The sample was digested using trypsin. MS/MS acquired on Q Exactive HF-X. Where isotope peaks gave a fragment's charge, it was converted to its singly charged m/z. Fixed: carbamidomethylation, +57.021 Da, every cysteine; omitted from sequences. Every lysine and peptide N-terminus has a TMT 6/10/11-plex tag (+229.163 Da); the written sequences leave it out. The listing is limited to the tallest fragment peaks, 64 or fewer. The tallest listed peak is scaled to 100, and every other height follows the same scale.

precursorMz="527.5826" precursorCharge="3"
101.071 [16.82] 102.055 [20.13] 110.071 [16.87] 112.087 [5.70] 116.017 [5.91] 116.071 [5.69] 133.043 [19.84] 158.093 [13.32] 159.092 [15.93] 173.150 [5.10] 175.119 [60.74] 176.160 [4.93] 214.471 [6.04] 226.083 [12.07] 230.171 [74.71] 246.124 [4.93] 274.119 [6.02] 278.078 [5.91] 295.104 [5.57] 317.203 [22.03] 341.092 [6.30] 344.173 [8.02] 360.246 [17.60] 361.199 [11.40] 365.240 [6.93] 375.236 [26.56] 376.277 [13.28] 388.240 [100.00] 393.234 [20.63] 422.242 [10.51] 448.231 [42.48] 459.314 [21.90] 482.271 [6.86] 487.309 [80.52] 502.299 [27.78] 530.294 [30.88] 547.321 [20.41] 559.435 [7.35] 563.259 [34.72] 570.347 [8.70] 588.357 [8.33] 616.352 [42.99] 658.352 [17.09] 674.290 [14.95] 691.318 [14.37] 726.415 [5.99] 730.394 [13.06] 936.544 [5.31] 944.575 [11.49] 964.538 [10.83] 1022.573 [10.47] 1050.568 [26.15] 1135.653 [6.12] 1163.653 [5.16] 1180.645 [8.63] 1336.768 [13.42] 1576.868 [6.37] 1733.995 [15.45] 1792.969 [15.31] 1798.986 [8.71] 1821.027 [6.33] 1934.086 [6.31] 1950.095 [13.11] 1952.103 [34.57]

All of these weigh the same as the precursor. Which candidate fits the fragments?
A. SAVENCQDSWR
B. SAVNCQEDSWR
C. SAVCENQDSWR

Answer: A, SAVENCQDSWR. b and y ions that find a matching peak: 10 for A, 7 for B and 8 for C.

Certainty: almost certain
Assignments: 101.071 imm(Q) | 102.055 imm(E) | 112.087 imm(R-NH3) | 133.043 imm(C(cam)) | 158.093 y1-NH3+ | 159.092 imm(W) | 175.119 y1+ | 230.171 whole tag | 246.124 int. SW-CO | 274.119 int. SW | 317.203 b1+ | 344.173 y2-NH3+ | 360.246 a2+ | 361.199 y2+ | 388.240 b2+ | 448.231 y3+ | 459.314 a3+ | 487.309 b3+ | 563.259 y4+ | 588.357 a4+ | 616.352 b4+ | 674.290 y5-NH3+ | 691.318 y5+ | 730.394 b5+